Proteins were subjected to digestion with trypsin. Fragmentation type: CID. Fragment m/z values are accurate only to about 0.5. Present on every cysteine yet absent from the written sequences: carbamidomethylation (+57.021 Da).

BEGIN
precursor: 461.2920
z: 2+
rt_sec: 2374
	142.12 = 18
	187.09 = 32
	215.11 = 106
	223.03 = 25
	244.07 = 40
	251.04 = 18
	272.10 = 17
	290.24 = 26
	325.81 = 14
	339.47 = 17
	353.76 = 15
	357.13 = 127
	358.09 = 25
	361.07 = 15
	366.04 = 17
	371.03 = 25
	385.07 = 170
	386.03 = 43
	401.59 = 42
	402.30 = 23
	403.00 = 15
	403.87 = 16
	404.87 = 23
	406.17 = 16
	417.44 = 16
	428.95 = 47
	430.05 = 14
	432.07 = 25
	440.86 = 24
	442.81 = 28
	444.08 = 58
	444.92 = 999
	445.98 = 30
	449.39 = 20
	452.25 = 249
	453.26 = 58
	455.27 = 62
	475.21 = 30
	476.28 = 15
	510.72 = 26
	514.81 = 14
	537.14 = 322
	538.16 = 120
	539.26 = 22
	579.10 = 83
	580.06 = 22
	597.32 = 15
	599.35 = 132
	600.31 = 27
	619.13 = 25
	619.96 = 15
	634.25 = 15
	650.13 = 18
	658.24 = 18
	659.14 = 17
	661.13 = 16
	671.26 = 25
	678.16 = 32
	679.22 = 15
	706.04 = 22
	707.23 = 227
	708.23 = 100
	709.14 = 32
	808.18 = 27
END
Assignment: ITGIPPVPK, probability 98%
PTMs: none; Formula: C44H76N10O11; Calculated monoisotopic mass: 920.5695 Da; Error: -0.1 ppm
Assignments: y5 = 537.14, y7 = 707.23, y8 = 808.18, b2 = 215.11, b4 = 385.07, b6 = 579.10, b7 = 678.16, a2 = 187.09, a4 = 357.13, parent-H2O++ = 452.25, b4 M+1 = 386.03, y5 M+1 = 538.16, b6 M+1 = 580.06, b7 M+1 = 679.22, y7 M+1 = 708.23